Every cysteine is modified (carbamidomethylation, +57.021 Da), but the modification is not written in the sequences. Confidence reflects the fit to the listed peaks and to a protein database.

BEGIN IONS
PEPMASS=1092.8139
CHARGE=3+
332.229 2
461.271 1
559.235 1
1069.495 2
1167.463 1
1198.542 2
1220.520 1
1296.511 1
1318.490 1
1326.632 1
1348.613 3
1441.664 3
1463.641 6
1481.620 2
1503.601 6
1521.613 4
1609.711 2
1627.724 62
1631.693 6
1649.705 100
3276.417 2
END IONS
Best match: (pyro)-QHEEPESFFTWFTDHSDAGADELEEVIK
Est. probability: 0.60
Other contenders: none in contention
Neutral mass: 3275.420 Da
Explained peaks: y25-NH3 2+ = 1441.664 | y15-H2O = 1609.711 | y15 = 1627.724 | b13-H2O = 1631.693 | b13 = 1649.705 | precursor = 3276.417

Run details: Origin (species): Homo sapiens. Experimental condition: material: cerebrospinal fluid. Proteins were proteolysed with trypsin. What were the spectra measured on? Q Exactive. Fragments with a clear isotope pattern were recalculated as singly charged ions.